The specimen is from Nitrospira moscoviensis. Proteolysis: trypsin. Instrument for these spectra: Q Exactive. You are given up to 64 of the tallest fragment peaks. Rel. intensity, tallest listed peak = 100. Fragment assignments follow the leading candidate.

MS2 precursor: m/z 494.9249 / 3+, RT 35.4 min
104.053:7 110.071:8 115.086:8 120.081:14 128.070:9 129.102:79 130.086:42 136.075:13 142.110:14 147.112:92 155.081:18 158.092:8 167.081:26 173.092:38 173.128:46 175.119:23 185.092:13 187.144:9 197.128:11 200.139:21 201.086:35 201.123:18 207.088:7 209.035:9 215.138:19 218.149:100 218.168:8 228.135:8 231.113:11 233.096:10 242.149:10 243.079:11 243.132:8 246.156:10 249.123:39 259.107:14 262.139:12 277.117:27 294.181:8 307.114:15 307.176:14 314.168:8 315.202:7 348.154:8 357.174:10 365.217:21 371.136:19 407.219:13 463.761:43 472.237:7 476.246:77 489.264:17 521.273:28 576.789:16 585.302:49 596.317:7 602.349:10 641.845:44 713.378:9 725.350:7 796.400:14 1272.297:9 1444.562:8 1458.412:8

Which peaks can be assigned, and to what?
{"158.092": "y1-17", "173.092": "a2", "175.119": "y1", "201.086": "b2", "307.176": "y5^2", "314.168": "b3", "357.174": "internal IQD", "407.219": "y7^2", "463.761": "y8^2", "521.273": "y9^2", "576.789": "y10-17^2", "585.302": "y10^2", "641.845": "y11^2", "796.400": "y7-17"}

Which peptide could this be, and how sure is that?
1. AEIQDIAEGRQPR (99%)

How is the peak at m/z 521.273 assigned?
mz=521.273; ion=y9^2; description=the last 9 residues (DIAEGRQPR), charge 2+

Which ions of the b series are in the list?
b2 and b3.

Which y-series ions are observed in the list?
y1, y5, y7, y8, y9, y10 and y11.